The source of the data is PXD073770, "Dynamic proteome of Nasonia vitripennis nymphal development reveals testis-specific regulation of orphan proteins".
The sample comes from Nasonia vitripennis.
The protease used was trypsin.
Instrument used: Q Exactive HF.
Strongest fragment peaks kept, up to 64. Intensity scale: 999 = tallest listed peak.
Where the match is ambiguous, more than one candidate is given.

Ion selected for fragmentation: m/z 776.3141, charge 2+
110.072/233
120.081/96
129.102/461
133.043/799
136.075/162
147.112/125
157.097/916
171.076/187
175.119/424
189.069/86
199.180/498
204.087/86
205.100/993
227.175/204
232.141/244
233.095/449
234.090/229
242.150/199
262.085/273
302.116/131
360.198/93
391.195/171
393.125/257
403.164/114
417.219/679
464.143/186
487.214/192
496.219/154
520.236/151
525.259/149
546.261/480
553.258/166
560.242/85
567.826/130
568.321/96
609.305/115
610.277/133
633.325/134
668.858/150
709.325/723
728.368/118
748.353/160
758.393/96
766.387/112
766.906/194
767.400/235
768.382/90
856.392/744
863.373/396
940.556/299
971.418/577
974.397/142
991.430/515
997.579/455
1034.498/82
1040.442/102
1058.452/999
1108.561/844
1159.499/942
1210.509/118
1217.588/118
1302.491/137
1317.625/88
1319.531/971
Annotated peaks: [(120.08, "F immonium"), (133.04, "C(cam) immonium"), (136.08, "Y immonium"), (175.12, "y1"), (205.10, "a2"), (232.14, "y2"), (233.10, "b2"), (234.09, "int. C[Carbamidomethyl]T-CO"), (262.09, "int. C[Carbamidomethyl]T"), (360.20, "y3"), (393.13, "b3"), (417.22, "y4"), (464.14, "int. C[Carbamidomethyl]TSD"), (546.26, "y5"), (709.33, "y6"), (856.39, "y7"), (971.42, "y8"), (1040.44, "y9-H2O"), (1058.45, "y9"), (1159.50, "y10"), (1319.53, "y11")]
Best match: TMC[Carbamidomethyl]TSDFYEGQGR
How sure: 99%
Modifications: carbamidomethylation on C3 | Calculated monoisotopic mass: 1550.6130 Da | Backbone bonds with an ion: 11 of 12 | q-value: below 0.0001 | Protein: Nucleoside phosphorylase domain-containing protein (100123316, A0A7M7IZJ1) | Protein's organism: Nasonia vitripennis | Residues whose order the peaks leave open: T1-M2